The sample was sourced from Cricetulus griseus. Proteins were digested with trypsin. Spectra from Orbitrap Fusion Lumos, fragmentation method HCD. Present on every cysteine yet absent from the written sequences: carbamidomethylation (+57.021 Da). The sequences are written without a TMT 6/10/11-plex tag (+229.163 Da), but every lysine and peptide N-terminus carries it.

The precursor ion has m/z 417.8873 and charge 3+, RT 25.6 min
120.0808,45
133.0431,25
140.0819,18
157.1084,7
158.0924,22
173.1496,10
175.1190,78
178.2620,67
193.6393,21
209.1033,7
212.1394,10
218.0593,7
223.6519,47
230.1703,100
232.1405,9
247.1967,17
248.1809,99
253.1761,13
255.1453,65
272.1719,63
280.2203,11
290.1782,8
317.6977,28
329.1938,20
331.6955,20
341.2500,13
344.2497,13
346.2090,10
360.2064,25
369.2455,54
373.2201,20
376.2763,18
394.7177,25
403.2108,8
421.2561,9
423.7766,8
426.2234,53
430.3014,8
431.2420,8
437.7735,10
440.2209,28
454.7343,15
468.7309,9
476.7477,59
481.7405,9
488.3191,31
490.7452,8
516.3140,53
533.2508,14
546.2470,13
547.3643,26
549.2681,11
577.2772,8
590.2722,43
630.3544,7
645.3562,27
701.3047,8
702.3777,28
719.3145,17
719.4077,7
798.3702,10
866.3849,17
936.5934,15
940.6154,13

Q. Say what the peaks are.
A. 175.12 -> y1+ +R; 272.17 -> y2+ +P; 373.22 -> y3+ +T; 533.25 -> y4+ +C; 590.27 -> y5+ +G; 719.31 -> y6+ +E; 866.38 -> y7+ +F; 193.64 -> b1++ +R; 331.70 -> b3++ +FE; 719.41 -> b4+ +G; 360.21 -> b4++; 440.22 -> b5++ +C; 490.75 -> b6++ +T; 157.11 -> y1-H2O+; 158.09 -> y1-NH3+; 255.15 -> y2-NH3+; 701.30 -> y6-H2O+; 516.31 -> b2-NH3+; 645.36 -> b3-NH3+; 702.38 -> b4-NH3+; 481.74 -> b6-H2O++; 120.08 -> Imm-F; 133.04 -> Imm-C(cam); 230.17 -> whole tag

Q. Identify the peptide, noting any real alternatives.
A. {"RFEGCTPR": "99%"}

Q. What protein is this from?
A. 2-oxoglutarate and iron-dependent oxygenase domain-containing protein 3 isoform X1 (Ogfod3, A0A9J7GA71), residues 95 to 102.

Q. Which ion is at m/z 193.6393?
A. The m/z 193.6393 peak is b1++, meaning the first residue (R), charge 2+.